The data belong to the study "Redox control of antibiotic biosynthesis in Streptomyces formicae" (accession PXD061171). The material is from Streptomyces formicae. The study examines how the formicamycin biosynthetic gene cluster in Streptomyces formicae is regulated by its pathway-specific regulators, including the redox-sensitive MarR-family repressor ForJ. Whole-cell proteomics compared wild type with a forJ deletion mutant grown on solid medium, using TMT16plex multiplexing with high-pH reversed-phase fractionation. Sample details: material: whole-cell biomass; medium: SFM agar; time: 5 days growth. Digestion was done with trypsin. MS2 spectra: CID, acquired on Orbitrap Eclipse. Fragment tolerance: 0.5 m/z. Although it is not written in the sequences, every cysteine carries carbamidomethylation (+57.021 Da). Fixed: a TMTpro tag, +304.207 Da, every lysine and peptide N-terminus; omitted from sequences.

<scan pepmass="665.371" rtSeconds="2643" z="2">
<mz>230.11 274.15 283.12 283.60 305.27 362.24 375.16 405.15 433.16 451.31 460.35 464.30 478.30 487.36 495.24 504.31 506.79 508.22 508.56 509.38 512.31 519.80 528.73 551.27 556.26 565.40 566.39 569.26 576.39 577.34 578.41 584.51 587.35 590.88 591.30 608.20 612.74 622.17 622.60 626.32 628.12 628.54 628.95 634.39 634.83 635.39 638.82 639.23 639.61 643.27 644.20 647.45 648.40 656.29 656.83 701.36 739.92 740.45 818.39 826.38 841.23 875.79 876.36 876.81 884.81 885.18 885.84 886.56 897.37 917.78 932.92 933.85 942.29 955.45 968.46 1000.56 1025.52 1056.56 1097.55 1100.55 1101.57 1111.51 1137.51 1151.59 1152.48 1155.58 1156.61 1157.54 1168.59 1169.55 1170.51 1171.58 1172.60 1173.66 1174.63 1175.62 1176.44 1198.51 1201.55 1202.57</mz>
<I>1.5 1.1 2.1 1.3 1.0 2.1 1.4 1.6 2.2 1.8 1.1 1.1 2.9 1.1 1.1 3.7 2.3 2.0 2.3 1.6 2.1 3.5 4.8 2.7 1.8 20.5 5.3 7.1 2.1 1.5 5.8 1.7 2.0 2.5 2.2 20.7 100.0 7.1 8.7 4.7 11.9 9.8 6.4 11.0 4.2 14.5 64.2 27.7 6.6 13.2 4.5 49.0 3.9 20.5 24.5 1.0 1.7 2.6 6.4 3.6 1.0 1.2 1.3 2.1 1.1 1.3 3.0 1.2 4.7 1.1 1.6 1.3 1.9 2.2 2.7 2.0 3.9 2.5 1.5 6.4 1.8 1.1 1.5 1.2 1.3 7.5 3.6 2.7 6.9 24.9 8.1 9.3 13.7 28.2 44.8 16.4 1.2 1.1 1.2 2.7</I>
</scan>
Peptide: GAAWQHTVR
Assignment confidence: 0.90
PTMs: only the fixed ones
Elemental formula: C53[13C]7H93N17[15N]2O15
Theoretical neutral mass: 1328.7274 Da
Cleavages seen: 7 of 8
Protein: Xylulose kinase (xylB, A0A291Q227)
Position in protein: 397-405
Neutral mass: 1328.727 Da
Identified fragments: 656.29 -> precursor-H2O(2+); 1155.58 -> b(8); 818.39 -> b(5); 897.37 -> y(7); 504.31 -> b(3); 826.38 -> y(6); 1156.61 -> b(8) 13C; 968.46 -> y(8); 1056.56 -> b(7); 433.16 -> b(2); 955.45 -> b(6); 362.24 -> b(1); 512.31 -> y(4)